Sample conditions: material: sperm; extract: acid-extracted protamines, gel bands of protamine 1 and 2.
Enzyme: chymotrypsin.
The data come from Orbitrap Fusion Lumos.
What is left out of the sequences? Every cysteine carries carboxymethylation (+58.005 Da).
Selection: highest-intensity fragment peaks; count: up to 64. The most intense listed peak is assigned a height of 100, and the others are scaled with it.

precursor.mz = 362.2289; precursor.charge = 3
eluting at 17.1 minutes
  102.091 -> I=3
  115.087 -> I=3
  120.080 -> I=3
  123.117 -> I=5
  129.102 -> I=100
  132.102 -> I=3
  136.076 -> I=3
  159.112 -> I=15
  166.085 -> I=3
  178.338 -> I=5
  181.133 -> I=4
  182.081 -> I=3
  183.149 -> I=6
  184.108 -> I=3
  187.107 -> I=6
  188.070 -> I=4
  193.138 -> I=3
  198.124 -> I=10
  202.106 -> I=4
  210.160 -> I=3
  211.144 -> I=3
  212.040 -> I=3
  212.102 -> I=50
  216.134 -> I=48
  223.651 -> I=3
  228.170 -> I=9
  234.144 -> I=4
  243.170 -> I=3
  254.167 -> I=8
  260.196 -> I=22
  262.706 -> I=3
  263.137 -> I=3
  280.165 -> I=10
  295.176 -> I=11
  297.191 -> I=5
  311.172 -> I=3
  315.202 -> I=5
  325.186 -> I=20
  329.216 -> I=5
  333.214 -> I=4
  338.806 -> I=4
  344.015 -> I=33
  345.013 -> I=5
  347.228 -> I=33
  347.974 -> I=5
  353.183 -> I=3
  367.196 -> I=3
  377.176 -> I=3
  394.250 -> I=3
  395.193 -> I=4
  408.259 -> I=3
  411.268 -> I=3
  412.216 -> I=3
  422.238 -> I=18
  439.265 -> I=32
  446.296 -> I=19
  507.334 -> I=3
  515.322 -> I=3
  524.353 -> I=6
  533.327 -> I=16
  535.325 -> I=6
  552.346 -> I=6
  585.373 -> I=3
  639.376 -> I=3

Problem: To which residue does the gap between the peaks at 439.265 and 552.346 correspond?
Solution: With a residue mass of 113.084, leucine or isoleucine (L/I) matches the gap of 113.081.

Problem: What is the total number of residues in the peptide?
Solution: The peptide is 10 residues long.

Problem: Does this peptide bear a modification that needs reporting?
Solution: No, none.

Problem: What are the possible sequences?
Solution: KVPNLSVSKL - secure

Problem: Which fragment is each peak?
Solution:
y1 132.102
b2-H2O 210.160
b2-NH3 211.144
y4(2+) 223.651
b2 228.170
y2-NH3 243.170
y2 260.196
int. VSK-H2O 297.191
int. VPN 311.172
int. VSK 315.202
int. PNL 325.186
y3-H2O 329.216
y3 347.228
a4 411.268
int. PNLS 412.216
b4-NH3 422.238
b4 439.265
y4 446.296
y5-H2O 515.322
a5 524.353
y5 533.327
b5-NH3 535.325
b5 552.346
b6 639.376

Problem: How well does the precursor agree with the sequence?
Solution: Theory gives m/z 362.2290; the error is then -0.3 ppm.

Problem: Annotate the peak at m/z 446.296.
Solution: m/z 446.296 is due to y4, that is, the last 4 residues (VSKL), charge 1+.

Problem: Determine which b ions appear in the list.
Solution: b2, b4, b5 and b6.

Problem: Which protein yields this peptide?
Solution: Histone H1t (H1-6, P22492), residues 38 to 47.